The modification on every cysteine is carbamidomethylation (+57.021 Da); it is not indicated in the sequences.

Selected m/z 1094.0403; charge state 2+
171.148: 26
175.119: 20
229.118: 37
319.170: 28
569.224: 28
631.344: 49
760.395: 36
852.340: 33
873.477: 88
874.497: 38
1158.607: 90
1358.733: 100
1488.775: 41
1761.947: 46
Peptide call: DLQDDLESLDAVLEAGIAGSR
Confidence: 90%
Alternative assignments: none
Mods: none; Chemical formula: C91H151N25O37; Mass error: -1.9 ppm; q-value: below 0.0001; Neutral mass: 2186.066 Da; Order taken from the database: D1-L2, Q3-E7, S8-L9, D10-V12, A15-A18, G19-S20
Fragment annotation: y1 (175.119); y3 (319.170); y7 (631.344); y8 (760.395); y9 (873.477); y12 (1158.607); y14 (1358.733); b2 (229.118); b5-H2O (569.224)

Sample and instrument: The study's record names Alteromonas macleodii and Ruegeria pomeroyi DSS-3. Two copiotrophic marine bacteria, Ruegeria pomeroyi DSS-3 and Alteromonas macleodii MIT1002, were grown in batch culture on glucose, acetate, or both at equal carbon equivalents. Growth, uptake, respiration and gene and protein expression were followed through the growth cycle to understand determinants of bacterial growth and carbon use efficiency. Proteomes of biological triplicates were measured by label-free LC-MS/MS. Digested with trypsin. What were the spectra measured on? Orbitrap Fusion.